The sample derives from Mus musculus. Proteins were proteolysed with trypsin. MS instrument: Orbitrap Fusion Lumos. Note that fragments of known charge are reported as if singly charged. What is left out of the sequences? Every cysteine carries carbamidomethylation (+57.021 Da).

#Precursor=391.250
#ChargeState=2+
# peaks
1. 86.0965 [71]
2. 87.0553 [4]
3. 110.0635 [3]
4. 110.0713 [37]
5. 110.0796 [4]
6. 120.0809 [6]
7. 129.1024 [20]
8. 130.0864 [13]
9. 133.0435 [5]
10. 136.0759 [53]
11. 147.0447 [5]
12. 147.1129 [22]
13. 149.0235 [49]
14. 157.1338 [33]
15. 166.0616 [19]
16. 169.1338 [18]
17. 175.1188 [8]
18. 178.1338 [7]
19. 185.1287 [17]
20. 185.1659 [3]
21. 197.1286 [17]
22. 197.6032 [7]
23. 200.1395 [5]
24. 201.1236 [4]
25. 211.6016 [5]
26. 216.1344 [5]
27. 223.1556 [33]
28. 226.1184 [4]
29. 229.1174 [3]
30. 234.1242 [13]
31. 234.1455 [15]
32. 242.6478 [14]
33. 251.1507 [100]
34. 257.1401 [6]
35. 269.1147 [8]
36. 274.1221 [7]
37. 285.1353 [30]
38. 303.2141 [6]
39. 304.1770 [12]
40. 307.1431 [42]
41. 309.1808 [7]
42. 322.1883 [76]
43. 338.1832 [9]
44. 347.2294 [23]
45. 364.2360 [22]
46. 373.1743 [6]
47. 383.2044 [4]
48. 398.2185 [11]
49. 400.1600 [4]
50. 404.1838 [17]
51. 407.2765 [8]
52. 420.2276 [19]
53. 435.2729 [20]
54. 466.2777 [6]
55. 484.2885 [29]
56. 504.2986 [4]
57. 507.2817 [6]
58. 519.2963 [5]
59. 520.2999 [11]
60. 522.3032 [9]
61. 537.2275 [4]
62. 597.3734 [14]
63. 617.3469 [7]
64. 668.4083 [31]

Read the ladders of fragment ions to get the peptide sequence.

The neutral mass of the precursor (m/z 391.250, 2+) is 780.485 Da.

y ions in order from the C-terminus, measured from water plus a proton (19.018):
y1 147.1129: +128.0951 = K
y2 234.1455: +87.0326 = S
y3 347.2294: +113.0839 = L/I
y4 484.2885: +137.0591 = H
y5 597.3734: +113.0849 = L/I
y6 668.4083: +71.0349 = A
Delta (MH+ - last y): 113.08 = L/I

Take a proton (1.007) as the start and read the b series from the N-terminus:
b2 185.1287: +184.1214 = possibly A + L/I (order not shown)
b4 435.2729: +250.1442 = possibly H + L/I (order not shown)
Subtract the last b ion from the whole peptide (MH+, less water): 328.21 = a gap, not read here

We match the spectrum to IAIHLSK, calculated mass 780.486 Da. Caveat: nothing in these steps tells L from I.

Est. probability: 99%
Peak annotations:
| m/z | ion |
|---|---|
| 147.1129 | y1 |
| 234.1455 | y2 |
| 347.2294 | y3 |
| 484.2885 | y4 |
| 242.6478 | y4 2+ |
| 597.3734 | y5 |
| 668.4083 | y6 |
| 185.1287 | b2 |
| 435.2729 | b4 |
| 129.1024 | y1-H2O |
| 130.0864 | y1-NH3 |
| 216.1344 | y2-H2O |
| 466.2777 | y4-H2O |
| 157.1338 | a2 |
| 407.2765 | a4 |
| 322.1883 | internal-AIH |
| 338.1832 | internal-HLS |
| 364.2360 | internal-IHL |
| 86.0965 | immonium L/I |
| 110.0713 | immonium H |